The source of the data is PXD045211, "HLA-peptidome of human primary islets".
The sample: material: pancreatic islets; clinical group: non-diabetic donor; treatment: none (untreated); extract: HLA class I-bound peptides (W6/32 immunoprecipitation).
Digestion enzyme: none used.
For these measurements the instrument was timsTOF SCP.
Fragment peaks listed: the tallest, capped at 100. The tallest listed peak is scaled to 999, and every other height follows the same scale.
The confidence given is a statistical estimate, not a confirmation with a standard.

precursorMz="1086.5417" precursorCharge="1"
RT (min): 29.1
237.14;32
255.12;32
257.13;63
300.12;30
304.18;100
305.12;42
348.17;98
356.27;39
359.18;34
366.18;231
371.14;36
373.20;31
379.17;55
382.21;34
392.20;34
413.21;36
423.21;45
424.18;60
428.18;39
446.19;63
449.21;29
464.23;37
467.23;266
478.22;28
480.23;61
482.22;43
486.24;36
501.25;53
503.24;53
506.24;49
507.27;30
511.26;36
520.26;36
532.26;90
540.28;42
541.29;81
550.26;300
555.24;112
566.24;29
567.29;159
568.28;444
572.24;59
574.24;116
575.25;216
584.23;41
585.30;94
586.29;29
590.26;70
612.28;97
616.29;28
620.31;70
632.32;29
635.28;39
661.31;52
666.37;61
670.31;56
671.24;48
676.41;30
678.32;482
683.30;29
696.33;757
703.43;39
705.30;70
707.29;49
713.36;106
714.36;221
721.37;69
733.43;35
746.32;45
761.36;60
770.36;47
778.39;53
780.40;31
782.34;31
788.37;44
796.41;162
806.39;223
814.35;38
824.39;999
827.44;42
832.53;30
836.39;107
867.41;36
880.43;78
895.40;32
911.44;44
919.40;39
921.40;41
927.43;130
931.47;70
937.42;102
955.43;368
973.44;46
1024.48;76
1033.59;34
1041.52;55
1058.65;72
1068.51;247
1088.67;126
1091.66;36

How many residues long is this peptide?
Residues: 9.

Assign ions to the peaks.
257.13  internal-QQ
366.18  b3
373.20  y3-H2O
446.19  internal-DTTQ
449.21  b4-H2O
467.23  b4
501.25  y4-H2O
540.28  a5
550.26  b5-H2O
568.28  b5
620.31  y5
678.32  b6-H2O
696.33  b6
806.39  b7-H2O
824.39  b7
836.39  y7
927.43  a8
937.42  b8-H2O
955.43  b8
1068.51  precursor-H2O

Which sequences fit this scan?
HLDTTQQMI (prob. 0.99)

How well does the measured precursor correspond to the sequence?
+15.5 ppm, based on a calculated m/z of 1086.5248.